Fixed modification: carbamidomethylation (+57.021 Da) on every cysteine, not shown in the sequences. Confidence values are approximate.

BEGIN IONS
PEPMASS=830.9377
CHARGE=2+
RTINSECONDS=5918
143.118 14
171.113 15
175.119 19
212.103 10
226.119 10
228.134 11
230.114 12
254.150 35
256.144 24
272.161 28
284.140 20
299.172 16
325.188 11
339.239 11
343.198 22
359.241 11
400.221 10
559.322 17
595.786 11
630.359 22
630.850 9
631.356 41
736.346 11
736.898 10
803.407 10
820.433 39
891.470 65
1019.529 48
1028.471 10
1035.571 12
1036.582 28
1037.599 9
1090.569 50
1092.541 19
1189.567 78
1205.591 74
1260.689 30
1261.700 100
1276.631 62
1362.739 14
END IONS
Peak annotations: 175.12 (y1), 359.24 (y3), 559.32 (y5), 630.36 (y6), 820.43 (y7), 891.47 (y8), 1019.53 (y9), 1090.57 (y10), 1205.59 (y11), 1276.63 (y12), 171.11 (b2), 272.16 (b3), 803.41 (y7-NH3), 254.15 (b3-H2O), 143.12 (a2), 343.20 (internal GTLA)
Candidate: IGTLADAQAW[+3.9949]AAEIAR
Match confidence: very likely
Other candidates: none
Modifications: oxidation to kynurenine on W10; Matched intensity: 51%; Backbone bonds with an ion: 12 of 15; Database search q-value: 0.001; From protein: Probable enoyl-CoA hydratase EchA6 (echA6, P9WNP1); Residues: 171-186; Precursor neutral mass: 1659.861 Da

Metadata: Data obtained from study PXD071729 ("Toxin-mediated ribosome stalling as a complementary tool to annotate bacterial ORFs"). Sample species: Mycobacterium tuberculosis H37Rv. Proteins were digested with trypsin. Spectra were acquired on Orbitrap Eclipse.